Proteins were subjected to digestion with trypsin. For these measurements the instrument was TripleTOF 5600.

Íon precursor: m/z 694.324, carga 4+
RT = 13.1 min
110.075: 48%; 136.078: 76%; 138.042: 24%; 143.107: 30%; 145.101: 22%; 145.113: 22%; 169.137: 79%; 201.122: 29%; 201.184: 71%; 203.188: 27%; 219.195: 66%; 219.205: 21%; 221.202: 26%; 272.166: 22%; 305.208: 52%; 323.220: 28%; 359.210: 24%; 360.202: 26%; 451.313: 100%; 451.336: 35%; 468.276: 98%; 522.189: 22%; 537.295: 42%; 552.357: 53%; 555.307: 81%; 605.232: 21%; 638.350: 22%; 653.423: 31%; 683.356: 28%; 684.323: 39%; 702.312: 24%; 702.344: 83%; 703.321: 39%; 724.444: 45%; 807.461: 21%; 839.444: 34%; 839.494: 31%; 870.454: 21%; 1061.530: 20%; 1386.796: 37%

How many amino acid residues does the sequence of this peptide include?
It has 19 residues.

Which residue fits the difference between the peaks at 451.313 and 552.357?
Delta = 101.044; match: threonine (T) (residue mass 101.048).

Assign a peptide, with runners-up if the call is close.
(+304.21)-YSM(+15.99)PVYENDDNSSIDATTK(+304.21), 0.99

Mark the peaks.
451.31 = y1, 468.28 = b1, 702.34 = b3, 555.31 = b2, 136.08 = immonium Y, 552.36 = y2, 724.44 = y4, 537.30 = b2-H2O, 684.32 = b3-H2O, 653.42 = y3, 839.49 = y5, 201.12 = SI internal, 638.35 = b3-CH4SO, 1061.53 = b6

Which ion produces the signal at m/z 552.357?
The peak at m/z 552.357 belongs to y2, i.e. the last 2 residues (TK), charge 1+.